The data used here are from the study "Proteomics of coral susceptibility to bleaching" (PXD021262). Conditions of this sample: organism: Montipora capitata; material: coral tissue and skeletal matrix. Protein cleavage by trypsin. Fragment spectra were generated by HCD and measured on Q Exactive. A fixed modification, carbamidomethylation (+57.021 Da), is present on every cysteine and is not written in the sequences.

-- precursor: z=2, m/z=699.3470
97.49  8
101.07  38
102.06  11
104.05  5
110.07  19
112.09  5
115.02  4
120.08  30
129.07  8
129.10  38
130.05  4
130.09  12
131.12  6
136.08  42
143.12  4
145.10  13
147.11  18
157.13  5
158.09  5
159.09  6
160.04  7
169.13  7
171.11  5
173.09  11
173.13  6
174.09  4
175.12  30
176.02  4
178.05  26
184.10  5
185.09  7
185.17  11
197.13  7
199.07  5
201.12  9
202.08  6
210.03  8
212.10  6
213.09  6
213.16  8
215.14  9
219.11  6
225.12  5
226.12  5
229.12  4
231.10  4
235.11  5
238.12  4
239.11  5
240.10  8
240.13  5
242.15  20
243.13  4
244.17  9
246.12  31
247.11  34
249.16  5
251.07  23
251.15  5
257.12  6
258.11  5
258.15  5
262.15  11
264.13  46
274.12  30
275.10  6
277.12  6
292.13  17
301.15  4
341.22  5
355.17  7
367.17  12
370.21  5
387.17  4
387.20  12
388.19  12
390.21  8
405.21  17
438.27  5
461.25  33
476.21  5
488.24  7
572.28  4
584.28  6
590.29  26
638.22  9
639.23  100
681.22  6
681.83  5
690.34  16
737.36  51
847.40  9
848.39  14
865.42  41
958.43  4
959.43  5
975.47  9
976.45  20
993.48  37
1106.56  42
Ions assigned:
m/z 175.12: y1
m/z 262.15: y2
m/z 390.21: y3
m/z 461.25: y4
m/z 590.29: y5
m/z 737.36: y6
m/z 865.42: y7
m/z 993.48: y8
m/z 1106.56: y9
m/z 292.13: b2
m/z 405.21: b3
m/z 158.09: y1-17
m/z 572.28: y5-18
m/z 847.40: y7-18
m/z 848.39: y7-17
m/z 975.47: y8-18
m/z 976.45: y8-17
m/z 488.24: y8-18^2+
m/z 274.12: b2-18
m/z 275.10: b2-17
m/z 387.20: b3-18
m/z 388.19: b3-17
m/z 101.07: a1
m/z 264.13: a2
m/z 690.34: p-18^2+
m/z 242.15: int(LQ)
m/z 257.12: int(QQ)
m/z 277.12: int(FE)
m/z 370.21: int(LQQ)
m/z 476.21: int(QFEA)
m/z 102.06: imm E
m/z 112.09: imm R-17
m/z 120.08: imm F
m/z 136.08: imm Y
Proposed peptides:
- QYLQQFEAQSR (99%)
Theoretical neutral mass: 1396.6735 Da
Backbone bonds with an ion: 9 of 10
Residues the ladder does not order: Q1-Y2